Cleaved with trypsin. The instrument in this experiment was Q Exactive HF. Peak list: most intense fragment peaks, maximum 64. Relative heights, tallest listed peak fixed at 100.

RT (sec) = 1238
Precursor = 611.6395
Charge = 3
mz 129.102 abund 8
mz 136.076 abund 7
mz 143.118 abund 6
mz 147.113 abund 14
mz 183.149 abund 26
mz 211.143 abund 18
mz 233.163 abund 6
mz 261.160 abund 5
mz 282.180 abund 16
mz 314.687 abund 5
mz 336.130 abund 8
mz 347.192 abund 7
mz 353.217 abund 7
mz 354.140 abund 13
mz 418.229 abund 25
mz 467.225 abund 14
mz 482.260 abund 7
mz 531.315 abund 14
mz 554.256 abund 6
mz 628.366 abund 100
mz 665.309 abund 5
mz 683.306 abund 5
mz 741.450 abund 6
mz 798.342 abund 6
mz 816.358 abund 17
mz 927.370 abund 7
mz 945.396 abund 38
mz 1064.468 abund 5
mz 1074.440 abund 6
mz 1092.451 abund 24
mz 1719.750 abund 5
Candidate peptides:
* ESHLSFDEFLPLAAEK - very strong
Mods: none | Monoisotopic mass: 1831.8992 Da | Bonds covered: 11 of 15 | Neutral mass: 1831.897 Da
Identified fragments:
- y(1)-H2O, 129.102
- y(1), 147.113
- internal LP-CO, 183.149
- internal LP, 211.143
- internal FL-CO, 233.163
- internal FL, 261.160
- internal PLA, 282.180
- y(6)^2, 314.687
- b(3)-H2O, 336.130
- y(3), 347.192
- internal PLAA, 353.217
- b(3), 354.140
- y(4), 418.229
- b(4), 467.225
- internal PLAAE, 482.260
- y(5), 531.315
- b(5), 554.256
- y(6), 628.366
- b(6)-H2O, 683.306
- y(7), 741.450
- b(7)-H2O, 798.342
- b(7), 816.358
- b(8), 945.396
- a(9), 1064.468
- b(9)-H2O, 1074.440
- b(9), 1092.451